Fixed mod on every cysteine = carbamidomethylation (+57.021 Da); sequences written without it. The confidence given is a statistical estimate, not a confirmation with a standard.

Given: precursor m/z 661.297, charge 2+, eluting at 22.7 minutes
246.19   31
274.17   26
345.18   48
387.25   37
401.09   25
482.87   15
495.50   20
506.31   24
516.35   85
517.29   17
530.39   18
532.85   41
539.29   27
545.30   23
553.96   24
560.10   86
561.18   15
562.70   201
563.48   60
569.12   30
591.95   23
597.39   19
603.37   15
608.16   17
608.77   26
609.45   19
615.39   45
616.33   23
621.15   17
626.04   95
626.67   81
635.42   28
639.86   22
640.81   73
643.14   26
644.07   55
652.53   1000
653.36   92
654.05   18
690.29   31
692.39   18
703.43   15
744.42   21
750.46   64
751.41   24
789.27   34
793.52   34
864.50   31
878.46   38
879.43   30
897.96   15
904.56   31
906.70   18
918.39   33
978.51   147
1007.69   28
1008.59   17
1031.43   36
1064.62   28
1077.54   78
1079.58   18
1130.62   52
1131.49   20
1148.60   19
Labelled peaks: 652.53: p-H2O++ | 560.10: b4-H2O | 516.35: y4 | 615.39: y5 | 532.85: y8++ | 387.25: y3 | 1031.43: b8-NH3 | 789.27: b6-NH3 | 918.39: b7-NH3 | 690.29: b5-NH3 | 904.56: y7 | 1064.62: y8 | 274.17: y2 | 401.09: b3-NH3 | 616.33: y5 M+1 | 744.42: y6 | 517.29: y4 M+1
Proposed peptide: QECCEVELVR [high, 99%]
Molecular formula: C52H88N16O20S2 | Share of listed intensity explained: 47% | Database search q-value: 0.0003 | Source protein: Ribosome maturation factor RimM (rimM, A0ABT5UQG5) | Protein positions: 47-56 | Residues the ladder does not order: Q1-E2, V9-R10

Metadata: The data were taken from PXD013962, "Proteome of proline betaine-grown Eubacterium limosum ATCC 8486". The sample was sourced from Eubacterium limosum. Experimental condition: strain: ATCC 8486; material: cells; medium: defined medium with 50 mM proline betaine; treatment: growth substrate proline betaine. Enzyme used for proteolysis: trypsin. Mass spectrometer: Orbitrap Fusion. The fragment scans are low resolution (about ±0.5 m/z).